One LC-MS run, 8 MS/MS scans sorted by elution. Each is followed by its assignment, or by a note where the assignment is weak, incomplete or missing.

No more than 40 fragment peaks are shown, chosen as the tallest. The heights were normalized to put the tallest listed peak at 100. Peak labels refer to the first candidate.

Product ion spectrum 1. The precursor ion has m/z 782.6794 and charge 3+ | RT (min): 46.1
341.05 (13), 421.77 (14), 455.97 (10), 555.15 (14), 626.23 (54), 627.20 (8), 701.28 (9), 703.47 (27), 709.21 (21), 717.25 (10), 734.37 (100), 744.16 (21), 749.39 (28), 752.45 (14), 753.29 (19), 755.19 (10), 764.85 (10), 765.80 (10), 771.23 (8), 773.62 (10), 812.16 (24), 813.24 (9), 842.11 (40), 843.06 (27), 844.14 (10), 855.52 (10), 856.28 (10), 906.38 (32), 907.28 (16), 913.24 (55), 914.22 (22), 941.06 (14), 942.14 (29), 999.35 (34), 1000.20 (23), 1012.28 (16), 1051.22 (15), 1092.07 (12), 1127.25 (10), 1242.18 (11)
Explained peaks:
y7	842.11
y7++	421.77
y8 +A	913.24
y14++	749.39
y16++ +NV	855.52
y18++ +AT	942.14
y19++ +D	999.35
y21++ +GQ	1092.07
b14++	717.25
y17++ or b9	906.38
y7 iso1	843.06
y8 iso1	914.22
Match: YGQDATNVGDEGGFAPNIQENK with a sodium ion in place of a proton (+21.982 Da); the site is not settled
Est. probability: 0.40

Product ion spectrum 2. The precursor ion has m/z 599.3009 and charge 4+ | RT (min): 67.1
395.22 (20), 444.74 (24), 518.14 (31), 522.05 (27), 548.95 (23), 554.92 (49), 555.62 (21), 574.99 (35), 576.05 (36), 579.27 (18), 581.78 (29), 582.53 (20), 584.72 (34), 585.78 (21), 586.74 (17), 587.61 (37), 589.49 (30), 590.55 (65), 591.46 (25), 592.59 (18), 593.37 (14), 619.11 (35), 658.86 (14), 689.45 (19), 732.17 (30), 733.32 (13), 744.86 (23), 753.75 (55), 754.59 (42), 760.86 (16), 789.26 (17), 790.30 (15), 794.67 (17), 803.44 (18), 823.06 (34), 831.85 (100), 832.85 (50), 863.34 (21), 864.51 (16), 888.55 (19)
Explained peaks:
y5	522.05
y12++	689.45
y13++ +E	753.75
y14++ +V	803.44
y15++ +G	831.85
y15+++	554.92
b4	518.14
b5 +T	619.11
b7 +IG	789.26
b7++	395.22
b8++ +V	444.74
b15++	863.34
b15+++	576.05
y18+++ or b17+++	658.86
b6 or b13++	732.17
y16++ or b8	888.55
Match: KYEPTIGVEVHPLDFFTNCGK
Est. probability: 0.99
Backbone bonds with an ion: 8 of 20
Residues the ladder does not order: K1-P4, V10-F15, T17-K21

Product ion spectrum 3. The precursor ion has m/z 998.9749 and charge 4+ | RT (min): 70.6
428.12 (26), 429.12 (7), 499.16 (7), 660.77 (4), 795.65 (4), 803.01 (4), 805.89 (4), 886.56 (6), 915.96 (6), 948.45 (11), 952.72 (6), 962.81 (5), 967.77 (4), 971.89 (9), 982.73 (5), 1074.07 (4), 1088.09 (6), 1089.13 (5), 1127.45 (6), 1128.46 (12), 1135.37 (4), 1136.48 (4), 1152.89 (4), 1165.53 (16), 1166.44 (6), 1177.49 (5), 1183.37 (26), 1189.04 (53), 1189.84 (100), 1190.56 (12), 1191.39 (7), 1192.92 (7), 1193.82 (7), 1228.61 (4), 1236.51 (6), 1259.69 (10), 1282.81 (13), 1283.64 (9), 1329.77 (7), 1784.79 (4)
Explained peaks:
y4	428.12
y5 +A	499.16
y18++	967.77
y26+++	982.73
b24++	1329.77
b31+++	1165.53
b32+++ +A	1189.04
b35+++ +PLA	1282.81
b32-H2O+++ or b32-NH3+++	1183.37
y4 iso1	429.12
Match: DAPM(+15.99)FVVGVN(+0.98)EHEYKPDLDIVSNASC(+57.02)TTNC(+57.02)LAPLAK
Est. probability: 0.35
Other candidates: DAPM(+15.99)FVVGVNEHEYKPDLDIVSN(+0.98)ASC(+57.02)TTNC(+57.02)LAPLAK (prob. 0.30)

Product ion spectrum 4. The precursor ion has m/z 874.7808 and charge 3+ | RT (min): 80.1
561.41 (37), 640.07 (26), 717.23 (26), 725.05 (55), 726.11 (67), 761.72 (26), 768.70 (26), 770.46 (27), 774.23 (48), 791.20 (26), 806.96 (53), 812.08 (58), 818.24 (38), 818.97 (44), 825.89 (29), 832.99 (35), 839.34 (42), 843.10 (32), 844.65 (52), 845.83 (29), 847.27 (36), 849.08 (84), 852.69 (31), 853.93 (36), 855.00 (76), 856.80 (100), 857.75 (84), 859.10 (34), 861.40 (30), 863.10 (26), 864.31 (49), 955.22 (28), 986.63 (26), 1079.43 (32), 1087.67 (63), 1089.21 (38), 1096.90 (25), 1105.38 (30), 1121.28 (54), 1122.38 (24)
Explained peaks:
y8	812.08
y11 +PVL	1121.28
y13++ +GT	640.07
y15++ +LE	761.72
y21++	1105.38
b7	725.05
b16++	849.08
b18++ +LV	955.22
b21++ +HAG	1087.67
y11 iso1	1122.38
Match: DAINPTLM(+15.99)QTLEGTPVLVHAGPFAN
Est. probability: 0.40

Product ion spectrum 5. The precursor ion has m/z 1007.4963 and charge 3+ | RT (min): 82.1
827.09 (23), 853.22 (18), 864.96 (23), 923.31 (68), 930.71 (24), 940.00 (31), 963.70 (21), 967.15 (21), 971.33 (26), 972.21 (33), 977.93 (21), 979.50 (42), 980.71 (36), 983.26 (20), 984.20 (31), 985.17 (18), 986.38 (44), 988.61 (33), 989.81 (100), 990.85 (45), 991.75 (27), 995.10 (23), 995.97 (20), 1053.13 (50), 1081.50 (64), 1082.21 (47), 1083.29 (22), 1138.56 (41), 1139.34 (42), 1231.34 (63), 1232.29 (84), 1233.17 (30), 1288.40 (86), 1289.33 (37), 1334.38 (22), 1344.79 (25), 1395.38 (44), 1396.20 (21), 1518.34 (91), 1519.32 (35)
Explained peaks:
y19++	1053.13
y20++ +G	1081.50
y21++ +N	1138.56
y22++ +W	1231.34
y23++ +I	1288.40
y25++ +TI	1395.38
y15++ or y23-H2O+++	853.22
y25+++ or y17++	930.71
b24++ or y24++	1344.79
Match: TQTIIWNGPM(+15.99)GVFEFDKFAMGTEAIAK as its M+2 isotope
Est. probability: 0.60
Other candidates: TQTIIWN(+0.98)GPM(+15.99)GVFEFDKFAMGTEAIAK as its M+1 isotope (prob. 0.15); TQTIIWNGPMGVFEFDKFAM(+15.99)GTEAIAK as its M+2 isotope (prob. 0.10)

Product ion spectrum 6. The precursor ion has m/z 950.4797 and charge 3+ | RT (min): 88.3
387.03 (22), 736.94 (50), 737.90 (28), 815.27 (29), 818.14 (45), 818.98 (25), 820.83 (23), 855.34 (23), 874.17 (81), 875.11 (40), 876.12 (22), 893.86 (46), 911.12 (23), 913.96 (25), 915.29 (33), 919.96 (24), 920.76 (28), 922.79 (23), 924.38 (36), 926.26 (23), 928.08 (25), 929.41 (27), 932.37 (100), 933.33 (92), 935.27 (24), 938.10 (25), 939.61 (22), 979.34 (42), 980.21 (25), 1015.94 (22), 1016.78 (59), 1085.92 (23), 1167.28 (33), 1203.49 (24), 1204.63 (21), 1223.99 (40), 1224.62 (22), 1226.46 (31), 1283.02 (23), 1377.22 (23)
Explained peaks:
y8	874.17
y14++	736.94
y17++ +ISN	893.86
y19++ +NM	1016.78
b7	818.14
b8 +N	932.37
b12	1377.22
b8-NH3	915.29
b18-H2O++	979.34
b7 iso1	818.98
y8 iso1	875.11
Match: YC(+57.02)PNALVNMISNPVN(+0.98)STVPIAAEVFK
Est. probability: 0.50

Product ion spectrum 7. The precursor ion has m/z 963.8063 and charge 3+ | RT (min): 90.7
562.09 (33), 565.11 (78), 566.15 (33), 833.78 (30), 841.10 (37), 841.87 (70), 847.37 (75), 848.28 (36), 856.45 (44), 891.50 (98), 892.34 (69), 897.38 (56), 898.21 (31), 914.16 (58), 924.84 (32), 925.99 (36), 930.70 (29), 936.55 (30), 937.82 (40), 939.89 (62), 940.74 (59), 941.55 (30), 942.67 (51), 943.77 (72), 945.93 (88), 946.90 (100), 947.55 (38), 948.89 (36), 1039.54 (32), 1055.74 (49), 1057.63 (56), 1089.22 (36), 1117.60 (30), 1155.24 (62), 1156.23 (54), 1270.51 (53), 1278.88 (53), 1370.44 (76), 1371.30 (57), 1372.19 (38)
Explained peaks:
y5	562.09
y8 +ATL	847.37
b21++	1057.63
y8 iso1	848.28
Match: TVPPAVPGIM(+15.99)FLSGGQSEEEATLNLNAM
Est. probability: 0.30

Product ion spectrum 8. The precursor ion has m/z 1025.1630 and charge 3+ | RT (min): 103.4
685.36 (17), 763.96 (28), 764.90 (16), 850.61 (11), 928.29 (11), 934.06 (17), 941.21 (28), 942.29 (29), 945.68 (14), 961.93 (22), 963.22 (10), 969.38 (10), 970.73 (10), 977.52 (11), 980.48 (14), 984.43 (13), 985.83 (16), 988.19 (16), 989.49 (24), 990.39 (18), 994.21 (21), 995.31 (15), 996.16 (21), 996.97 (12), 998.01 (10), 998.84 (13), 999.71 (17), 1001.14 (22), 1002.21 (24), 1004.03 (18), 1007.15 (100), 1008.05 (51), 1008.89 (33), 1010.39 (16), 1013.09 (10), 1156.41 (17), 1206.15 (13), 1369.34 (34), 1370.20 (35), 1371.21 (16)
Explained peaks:
y7	763.96
y9 +GL	934.06
b11	996.16
b13 +PL	1206.15
b14 +Y	1369.34
y7 iso1	764.90
b11 iso1	996.97
b14 iso1	1370.20
Match: VAGGPLGEVTDPLYPGGSFDPLGLADDPEAF
Est. probability: 0.60

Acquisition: The digestion used trypsin. The peptide ions were fragmented by CID. Fragment tolerance: 0.5 m/z.